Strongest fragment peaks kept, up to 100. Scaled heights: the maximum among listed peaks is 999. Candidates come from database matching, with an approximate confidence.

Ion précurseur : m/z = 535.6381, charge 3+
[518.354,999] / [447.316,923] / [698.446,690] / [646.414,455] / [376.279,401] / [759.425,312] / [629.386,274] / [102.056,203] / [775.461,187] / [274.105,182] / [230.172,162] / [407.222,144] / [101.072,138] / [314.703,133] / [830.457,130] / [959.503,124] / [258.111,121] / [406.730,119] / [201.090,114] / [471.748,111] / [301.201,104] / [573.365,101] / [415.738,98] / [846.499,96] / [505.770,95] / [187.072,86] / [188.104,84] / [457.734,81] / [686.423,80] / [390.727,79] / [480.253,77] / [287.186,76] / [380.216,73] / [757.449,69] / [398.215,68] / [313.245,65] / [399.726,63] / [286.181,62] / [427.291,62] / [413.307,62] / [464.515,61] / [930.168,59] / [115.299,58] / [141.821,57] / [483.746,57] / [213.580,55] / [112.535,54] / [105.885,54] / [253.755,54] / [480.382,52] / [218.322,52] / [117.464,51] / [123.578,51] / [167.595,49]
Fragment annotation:
376.28: y1 +K[+229.1629]
447.32: y2 +A
518.35: y3 +A
646.41: y4 +Q
775.46: y5 +E
846.50: y6 +A
573.37: b3 +NTK[+229.1629]
287.19: b3++
759.43: b5 +GE
380.22: b5++
830.46: b6 +A
415.74: b6++
959.50: b7 +E
480.25: b7++
629.39: y4-NH3
757.45: y5-H2O
406.73: b6-H2O++
407.22: b6-NH3++
471.75: b7-NH3++
188.10: a2
187.07: internal GE
201.09: internal EA
258.11: internal EQ
101.07: Imm-Q
102.06: Imm-E
230.17: cleaved tag
Top hit: NTK[+229.1629]GEAEQAAK[+229.1629] - high
Modifications: a TMT 6/10/11-plex tag on K3 and a TMT 6/10/11-plex tag on K11; Elemental formula: C62[13C]8H119N17[15N]2O23; Theoretical neutral mass: 1603.8935 Da; Cleavages seen: 7 of 10; Organism: Mus musculus; Neutral mass: 1603.892 Da; Order not shown by the fragments: N1-K3, G4-E5

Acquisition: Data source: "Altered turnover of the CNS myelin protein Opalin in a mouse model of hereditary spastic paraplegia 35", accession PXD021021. In terms of species, the sample is from Mus musculus. Recorded for this sample: material: brain myelin; mixed conditions: wild type and FA2H knockout at 6, 13 and 17 months. Protease used: trypsin. What were the spectra measured on? LTQ Orbitrap Velos. Fragment peaks have been charge-reduced to 1+ wherever their charge could be determined.